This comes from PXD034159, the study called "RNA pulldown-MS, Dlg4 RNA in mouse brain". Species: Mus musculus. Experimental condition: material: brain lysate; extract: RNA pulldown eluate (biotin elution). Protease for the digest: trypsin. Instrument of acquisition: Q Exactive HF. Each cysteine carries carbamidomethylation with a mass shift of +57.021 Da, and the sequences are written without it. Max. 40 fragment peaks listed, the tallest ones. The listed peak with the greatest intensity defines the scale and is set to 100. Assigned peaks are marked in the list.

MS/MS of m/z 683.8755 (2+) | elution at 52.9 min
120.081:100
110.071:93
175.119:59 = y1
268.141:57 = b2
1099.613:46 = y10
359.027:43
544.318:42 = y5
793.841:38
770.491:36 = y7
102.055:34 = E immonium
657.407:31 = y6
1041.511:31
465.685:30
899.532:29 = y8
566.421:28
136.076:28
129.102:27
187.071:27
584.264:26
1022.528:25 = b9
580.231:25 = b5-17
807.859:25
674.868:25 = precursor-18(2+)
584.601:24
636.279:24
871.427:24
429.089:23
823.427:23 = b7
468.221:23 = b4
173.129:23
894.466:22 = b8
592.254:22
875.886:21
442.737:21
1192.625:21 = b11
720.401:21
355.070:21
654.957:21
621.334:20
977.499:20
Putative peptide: (pyro)-QRAEELLAQLGR
Confidence: 99%
Alternatives: nothing close
PTMs: cyclisation to pyroglutamate on the N-terminus | Elemental formula: C58H99N19O19 | Share of listed intensity explained: 39% | Backbone bonds with an ion: 8 of 11 | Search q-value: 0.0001 | Protein: Myosin-14 (Myh14, Q6URW6) | Organism: Mus musculus | Observed mass: 1365.736 Da | Order not shown by the fragments: Q1-R2, A3-E4, L10-G11